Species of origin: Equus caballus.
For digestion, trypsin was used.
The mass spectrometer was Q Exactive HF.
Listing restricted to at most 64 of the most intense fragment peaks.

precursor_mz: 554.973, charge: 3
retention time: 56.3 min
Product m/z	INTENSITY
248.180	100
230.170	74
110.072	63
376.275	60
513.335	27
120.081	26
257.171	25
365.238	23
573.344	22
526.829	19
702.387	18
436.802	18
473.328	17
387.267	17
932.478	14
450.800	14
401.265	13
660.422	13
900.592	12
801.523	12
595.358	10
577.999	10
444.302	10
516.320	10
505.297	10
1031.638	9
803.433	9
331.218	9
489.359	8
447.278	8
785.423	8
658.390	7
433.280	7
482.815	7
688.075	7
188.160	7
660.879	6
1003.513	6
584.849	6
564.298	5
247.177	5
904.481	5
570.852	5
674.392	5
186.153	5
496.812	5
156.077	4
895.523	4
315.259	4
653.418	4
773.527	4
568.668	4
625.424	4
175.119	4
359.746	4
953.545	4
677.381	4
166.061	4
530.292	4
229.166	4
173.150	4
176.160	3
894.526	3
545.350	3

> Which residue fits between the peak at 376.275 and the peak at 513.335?
Difference 137.060, in line with histidine (H) (residue mass 137.059).

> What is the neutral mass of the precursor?
Multiplying (m/z − 1.00728) by 3 gives a neutral mass of 1661.897 Da.

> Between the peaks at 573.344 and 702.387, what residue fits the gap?
Taking the difference yields 129.043, in agreement with glutamate (E), residue mass 129.043.

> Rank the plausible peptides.
(tmt)-TLEETEAFHK(tmt)
Assignment confidence: secure, 99%

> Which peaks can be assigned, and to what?
ion	m/z
imm H	110.072
imm F	120.081
cleaved tag	230.170
y2++	257.171
b1	331.218
y1	376.275
b2	444.302
y2	513.335
a3	545.350
b3	573.344
a4	674.392
b4	702.387
b5-H2O	785.423
b5	803.433
a6	904.481
b6	932.478
b7	1003.513

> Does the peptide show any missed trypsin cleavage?
None were missed.

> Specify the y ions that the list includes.
y1 and y2.

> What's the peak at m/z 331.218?
What appears at m/z 331.218 is b1, namely the first residue (T), charge 1+.